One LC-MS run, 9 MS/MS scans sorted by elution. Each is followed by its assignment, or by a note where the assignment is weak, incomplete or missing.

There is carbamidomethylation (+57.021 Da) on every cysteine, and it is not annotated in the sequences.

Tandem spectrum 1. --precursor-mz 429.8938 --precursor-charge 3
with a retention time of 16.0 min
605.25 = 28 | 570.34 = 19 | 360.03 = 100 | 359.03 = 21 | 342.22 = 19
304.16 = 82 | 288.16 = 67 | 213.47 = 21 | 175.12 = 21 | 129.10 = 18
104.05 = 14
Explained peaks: 175.12 is y1, 304.16 is y2, 605.25 is y5, 570.34 is b5, 342.22 is b6++
Proposed sequence: AVRDKLDADER
P(correct): 90%
Backbone bonds with an ion: 4 of 10

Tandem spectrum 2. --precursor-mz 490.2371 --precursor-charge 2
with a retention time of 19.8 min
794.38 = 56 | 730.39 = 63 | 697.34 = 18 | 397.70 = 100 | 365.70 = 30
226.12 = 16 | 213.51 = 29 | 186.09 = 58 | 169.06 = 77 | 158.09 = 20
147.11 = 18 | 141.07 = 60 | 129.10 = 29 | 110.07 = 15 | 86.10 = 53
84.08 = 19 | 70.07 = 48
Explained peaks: 147.11 is y1, 697.34 is y5, 794.38 is y6, 397.70 is y6++, 186.09 is b2, 129.10 is y1-H2O, 730.39 is y6-CH4SO, 365.70 is y6-CH4SO++, 169.06 is b2-NH3, 158.09 is a2, 226.12 is internal PQ, 70.07 is imm P, 84.08 is imm K-NH3
Proposed sequence: ANPQM(ox)FQK
P(correct): 90%
Backbone bonds with an ion: 3 of 7

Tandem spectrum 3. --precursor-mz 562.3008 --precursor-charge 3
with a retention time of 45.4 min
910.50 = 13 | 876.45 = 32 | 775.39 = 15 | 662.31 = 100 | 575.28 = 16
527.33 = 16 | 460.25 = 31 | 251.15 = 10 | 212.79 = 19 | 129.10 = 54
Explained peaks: 460.25 is y4, 575.28 is y5, 662.31 is y6, 775.39 is y7, 876.45 is y8, 527.33 is b5, 910.50 is b9
Proposed sequence: VKVAEPGQTLSDDVAR
P(correct): 90%
Backbone bonds with an ion: 6 of 15

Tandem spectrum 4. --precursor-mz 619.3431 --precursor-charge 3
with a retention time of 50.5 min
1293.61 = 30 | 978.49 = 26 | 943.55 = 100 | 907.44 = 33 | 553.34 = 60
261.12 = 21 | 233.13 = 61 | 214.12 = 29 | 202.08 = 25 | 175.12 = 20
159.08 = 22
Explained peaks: 175.12 is y1, 553.34 is y5, 943.55 is y9, 159.08 is b2, 214.12 is internal GGV
Proposed sequence: SATGQAIGGVAPVGHPAPLR
P(correct): 60%

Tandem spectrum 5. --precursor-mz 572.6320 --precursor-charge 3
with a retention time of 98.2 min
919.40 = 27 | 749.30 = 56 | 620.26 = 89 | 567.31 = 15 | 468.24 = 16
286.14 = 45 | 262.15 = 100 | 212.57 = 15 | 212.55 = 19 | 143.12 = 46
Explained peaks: 262.15 is y2, 620.26 is y6, 749.30 is y7, 919.40 is y9, 286.14 is b3, 567.31 is b6-H2O
Proposed sequence: VGEVLSLVGLEGEGDSR
P(correct): 90%
Backbone bonds with an ion: 5 of 16

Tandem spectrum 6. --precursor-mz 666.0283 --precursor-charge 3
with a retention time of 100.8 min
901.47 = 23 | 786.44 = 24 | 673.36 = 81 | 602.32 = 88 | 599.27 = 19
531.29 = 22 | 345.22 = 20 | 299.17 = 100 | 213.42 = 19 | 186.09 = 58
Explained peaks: 345.22 is y3, 602.32 is y6, 673.36 is y7, 786.44 is y8, 901.47 is y9, 186.09 is b2, 299.17 is b3, 599.27 is internal PSADLD
Proposed sequence: NAIIVTPSADLDLAAADVAR
P(correct): 90%
Backbone bonds with an ion: 7 of 19

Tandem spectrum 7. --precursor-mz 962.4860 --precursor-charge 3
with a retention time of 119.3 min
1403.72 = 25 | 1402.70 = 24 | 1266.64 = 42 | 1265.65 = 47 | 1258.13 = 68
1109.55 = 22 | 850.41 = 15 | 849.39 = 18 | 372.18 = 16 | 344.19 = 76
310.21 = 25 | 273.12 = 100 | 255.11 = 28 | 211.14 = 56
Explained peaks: 1109.55 is y10, 1265.65 is y12, 1402.70 is y13, 273.12 is b3, 372.18 is b4, 255.11 is b3-H2O, 344.19 is a4, 211.14 is internal PL, 310.21 is internal VPL, 1403.72 is y13 13C
Proposed sequence: ASNVPLVVEATDWTHGVFLGSNISSER
P(correct): 60%

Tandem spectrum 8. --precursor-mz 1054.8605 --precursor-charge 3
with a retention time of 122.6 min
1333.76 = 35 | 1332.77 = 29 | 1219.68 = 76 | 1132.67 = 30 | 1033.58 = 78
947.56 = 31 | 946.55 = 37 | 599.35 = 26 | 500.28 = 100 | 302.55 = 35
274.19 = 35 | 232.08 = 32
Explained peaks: 274.19 is y2, 500.28 is y4, 599.35 is y5, 946.55 is y8, 1033.58 is y9, 1132.67 is y10, 1219.68 is y11, 1332.77 is y12, 232.08 is b2, 1333.76 is y12 13C
Proposed sequence: ACEEQGIGLEDASDELLLSVSPHLVPEVR
P(correct): 90%
Backbone bonds with an ion: 9 of 28

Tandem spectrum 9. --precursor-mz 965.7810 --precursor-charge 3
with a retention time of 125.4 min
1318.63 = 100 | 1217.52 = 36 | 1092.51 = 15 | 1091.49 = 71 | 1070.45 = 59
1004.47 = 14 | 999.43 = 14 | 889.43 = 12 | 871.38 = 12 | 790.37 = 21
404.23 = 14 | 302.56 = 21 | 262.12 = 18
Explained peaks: 404.23 is y3, 790.37 is y6, 889.43 is y7, 1004.47 is y8, 1091.49 is y9, 1318.63 is y12, 999.43 is b9, 1070.45 is b10, 1217.52 is b11, 262.12 is internal FN
Proposed sequence: GDFDHVAEQAFFNVGGISDVEEQWAK
P(correct): 90%
Backbone bonds with an ion: 9 of 25

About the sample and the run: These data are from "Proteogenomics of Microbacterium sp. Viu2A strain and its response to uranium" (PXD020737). Species sampled: Microbacterium sp. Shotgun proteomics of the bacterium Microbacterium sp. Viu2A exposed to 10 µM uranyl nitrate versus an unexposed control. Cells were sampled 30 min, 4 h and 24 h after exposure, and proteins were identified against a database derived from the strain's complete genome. Enzymatic digestion was performed using trypsin. Instrument = Q Exactive HF.